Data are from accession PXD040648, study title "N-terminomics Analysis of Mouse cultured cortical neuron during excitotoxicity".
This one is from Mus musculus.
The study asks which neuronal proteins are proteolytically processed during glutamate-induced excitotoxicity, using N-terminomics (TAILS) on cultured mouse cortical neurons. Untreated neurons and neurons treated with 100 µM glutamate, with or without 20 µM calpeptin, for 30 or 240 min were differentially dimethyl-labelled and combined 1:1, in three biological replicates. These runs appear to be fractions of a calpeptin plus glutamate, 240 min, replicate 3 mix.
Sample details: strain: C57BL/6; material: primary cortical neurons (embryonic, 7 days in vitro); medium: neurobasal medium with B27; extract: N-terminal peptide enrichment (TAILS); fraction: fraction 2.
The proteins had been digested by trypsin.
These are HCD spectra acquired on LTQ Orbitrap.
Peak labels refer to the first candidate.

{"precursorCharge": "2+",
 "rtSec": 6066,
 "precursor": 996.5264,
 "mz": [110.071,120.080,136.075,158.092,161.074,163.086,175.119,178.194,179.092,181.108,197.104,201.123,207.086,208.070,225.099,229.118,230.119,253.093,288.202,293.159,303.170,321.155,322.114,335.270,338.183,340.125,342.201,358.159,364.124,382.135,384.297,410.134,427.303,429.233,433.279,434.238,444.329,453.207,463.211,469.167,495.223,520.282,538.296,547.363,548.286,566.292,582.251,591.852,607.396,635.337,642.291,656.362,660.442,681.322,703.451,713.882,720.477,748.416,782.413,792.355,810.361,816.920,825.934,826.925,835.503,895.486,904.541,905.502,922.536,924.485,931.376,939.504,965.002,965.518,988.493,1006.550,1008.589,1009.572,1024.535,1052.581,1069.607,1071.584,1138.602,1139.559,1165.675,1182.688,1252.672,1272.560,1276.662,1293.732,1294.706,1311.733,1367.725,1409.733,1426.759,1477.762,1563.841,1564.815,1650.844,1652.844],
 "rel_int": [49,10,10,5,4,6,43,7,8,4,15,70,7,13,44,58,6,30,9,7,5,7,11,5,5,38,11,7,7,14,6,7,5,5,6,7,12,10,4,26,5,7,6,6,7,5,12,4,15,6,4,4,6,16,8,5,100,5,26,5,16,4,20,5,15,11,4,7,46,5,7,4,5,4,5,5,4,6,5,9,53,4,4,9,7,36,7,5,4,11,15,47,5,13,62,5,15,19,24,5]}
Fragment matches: 175.119 y1 +R | 288.202 y2 +I | 444.329 y3 +K(me2) | 607.396 y4 +Y | 720.477 y5 +I | 835.503 y6 +D | 922.536 y7 +S | 1069.607 y8 +F | 1182.688 y9 +L | 591.852 y9^2 | 1311.733 y10 +E | 656.362 y10^2 | 1426.759 y11 +D | 713.882 y11^2 | 782.413 y12^2 +H | 1650.844 y13 +S | 825.934 y13^2 | 229.118 b2 +DL | 342.201 b3 +I | 429.233 b4 +S | 566.292 b5 +H | 681.322 b6 +D | 810.361 b7 +E | 1272.560 b11 | 158.092 y1-NH3 | 427.303 y3-NH3 | 703.451 y5-NH3 | 905.502 y7-NH3 | 1052.581 y8-NH3 | 1165.675 y9-NH3 | 1293.732 y10-H2O | 1294.706 y10-NH3 | 1409.733 y11-NH3 | 816.920 y13-H2O^2 | 548.286 b5-H2O | 792.355 b7-H2O | 201.123 a2 | 538.296 a5 | 197.104 internal SH-CO | 207.086 internal SH-H2O | 225.099 internal SH | 253.093 internal HD | 322.114 internal SHD-H2O | 338.183 internal ISH | 340.125 internal SHD | 358.159 internal DEL | 364.124 internal HDE-H2O | 382.135 internal HDE | 433.279 internal IYK(me2) | 453.207 internal ISHD | 469.167 internal SHDE | 495.223 internal HDEL | 110.071 imm H | 120.080 imm F | 136.075 imm Y
Suggested sequence: DLISHDELFSDIYK(me2)IR, fairly confident, 90%
Mods: dimethylation on K14
Molecular formula: C91H142N22O28
Monoisotopic mass: 1991.0364 Da
Precursor error: +0.9 ppm
Matched intensity: 79%
Organism: Mus musculus
Precursor neutral mass: 1991.038 Da
Order not shown by the fragments: D1-L2